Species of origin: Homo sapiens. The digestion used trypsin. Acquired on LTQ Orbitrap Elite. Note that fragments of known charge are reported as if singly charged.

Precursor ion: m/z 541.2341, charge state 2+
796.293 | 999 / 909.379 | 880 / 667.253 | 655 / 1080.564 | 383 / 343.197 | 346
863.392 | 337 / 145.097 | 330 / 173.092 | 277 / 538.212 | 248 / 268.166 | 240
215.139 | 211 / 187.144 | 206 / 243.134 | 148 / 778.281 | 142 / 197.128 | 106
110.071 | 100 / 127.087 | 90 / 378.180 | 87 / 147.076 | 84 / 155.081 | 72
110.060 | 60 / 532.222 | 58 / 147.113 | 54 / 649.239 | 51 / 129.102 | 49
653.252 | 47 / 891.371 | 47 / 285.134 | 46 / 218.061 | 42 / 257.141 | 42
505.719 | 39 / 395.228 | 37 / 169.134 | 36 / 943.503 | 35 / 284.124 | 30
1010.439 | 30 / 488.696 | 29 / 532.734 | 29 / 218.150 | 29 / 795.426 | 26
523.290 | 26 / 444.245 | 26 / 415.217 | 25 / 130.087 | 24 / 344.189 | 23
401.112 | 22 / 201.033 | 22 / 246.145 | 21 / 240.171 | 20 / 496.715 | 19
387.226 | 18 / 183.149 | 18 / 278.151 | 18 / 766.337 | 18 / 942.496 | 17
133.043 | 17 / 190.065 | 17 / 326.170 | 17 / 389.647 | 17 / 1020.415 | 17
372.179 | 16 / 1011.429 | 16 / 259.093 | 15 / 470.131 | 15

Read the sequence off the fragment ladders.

Precursor m/z 541.2341 at 2+ works out to 1080.454 Da neutral mass.

y ions, from the C-terminus, starting at water plus a proton (19.018):
y1 147.113: +128.095 = K
y2 218.150: +71.037 = A
y3 378.180: +160.030 = C(+57.02)
y4 538.212: +160.032 = C(+57.02)
y5 667.253: +129.041 = E
y6 796.293: +129.040 = E
y7 909.379: +113.086 = L/I
y8 1010.439: +101.060 = T
Last y ion to whole peptide (MH+): 71.02 = A

b series, N-terminal end first, starting from the mass of a proton (1.007):
b2 173.092: +172.085 = perhaps A + T (order unknown)
b4 415.217: +242.125 = perhaps E + L/I, or K + N (order unknown)

Sequence matched: ATLEEC[Carbamidomethyl]C[Carbamidomethyl]AK (theoretical mass 1080.458 Da). The steps do not tell L from I, so the letters chosen there are not shown by the ladders.

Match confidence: 99%
Fragment matches:
y1 147.113
y2 218.150
y3 378.180
y4 538.212
y5 667.253
y6 796.293
y7 909.379
y8 1010.439
y8 2+ 505.719
b2 173.092
b4 415.217
y1-H2O 129.102
y1-NH3 130.087
y5-H2O 649.239
y6-H2O 778.281
y6-H2O 2+ 389.647
y7-H2O 891.371
y8-H2O 2+ 496.715
b2-H2O 155.081
b3-H2O 268.166
a2 145.097
a4 387.226
internal TL-CO 187.144
internal TL-H2O 197.128
internal TL 215.139
internal LE 243.134
internal EE 259.093
internal LEE 372.179
immonium C(cam) 133.043